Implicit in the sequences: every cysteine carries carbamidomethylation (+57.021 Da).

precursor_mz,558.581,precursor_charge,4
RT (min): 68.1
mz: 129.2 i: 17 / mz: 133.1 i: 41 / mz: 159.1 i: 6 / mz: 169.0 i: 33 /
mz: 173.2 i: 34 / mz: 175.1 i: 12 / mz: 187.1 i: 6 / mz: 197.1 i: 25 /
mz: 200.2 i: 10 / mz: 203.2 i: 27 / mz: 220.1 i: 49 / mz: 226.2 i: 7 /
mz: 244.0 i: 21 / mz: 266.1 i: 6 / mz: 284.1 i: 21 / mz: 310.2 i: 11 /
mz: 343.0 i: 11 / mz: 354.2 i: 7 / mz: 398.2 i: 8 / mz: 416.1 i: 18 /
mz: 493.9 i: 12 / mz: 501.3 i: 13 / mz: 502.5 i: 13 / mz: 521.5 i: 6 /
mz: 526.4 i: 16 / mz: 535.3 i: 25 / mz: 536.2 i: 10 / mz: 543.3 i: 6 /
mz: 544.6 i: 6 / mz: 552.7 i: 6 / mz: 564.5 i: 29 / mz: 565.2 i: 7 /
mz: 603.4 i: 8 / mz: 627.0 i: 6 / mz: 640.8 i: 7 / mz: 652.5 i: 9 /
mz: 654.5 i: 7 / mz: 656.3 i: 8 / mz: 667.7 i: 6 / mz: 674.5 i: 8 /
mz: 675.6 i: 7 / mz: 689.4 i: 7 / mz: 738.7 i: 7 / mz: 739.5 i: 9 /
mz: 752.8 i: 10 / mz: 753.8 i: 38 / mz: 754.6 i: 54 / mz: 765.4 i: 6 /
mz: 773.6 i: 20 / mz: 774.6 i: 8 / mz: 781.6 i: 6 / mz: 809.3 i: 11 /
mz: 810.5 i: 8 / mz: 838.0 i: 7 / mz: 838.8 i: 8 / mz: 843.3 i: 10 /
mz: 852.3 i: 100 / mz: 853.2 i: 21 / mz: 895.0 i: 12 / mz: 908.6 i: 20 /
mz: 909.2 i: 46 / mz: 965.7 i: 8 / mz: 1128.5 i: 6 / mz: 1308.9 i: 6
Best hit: AKPKIEAILKEEGVPVLPVSN (0.99)
PTMs: none
Explained intensity: 33%
Cleavages seen: 6 of 20
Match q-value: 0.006
Precursor neutral mass: 2230.295 Da
Ions assigned: {"y1": 133.1, "b2": 200.2, "y2-NH3": 203.2, "y2": 220.1, "y4-H2O": 398.2, "y4": 416.1, "b5-NH3": 521.5, "b14++": 753.8, "b16-H2O++": 843.3, "b16++": 852.3, "y17-H2O++": 895.0, "b17++": 908.6}

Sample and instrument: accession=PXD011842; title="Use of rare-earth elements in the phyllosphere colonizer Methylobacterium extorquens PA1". Sampled organism(s): Methylorubrum extorquens PA1. Experimental condition: strain: PA1; material: bacterial cells. Protease used: trypsin. Which instrument and fragmentation? Orbitrap Fusion and HCD. Fragment m/z values are accurate only to about 0.5.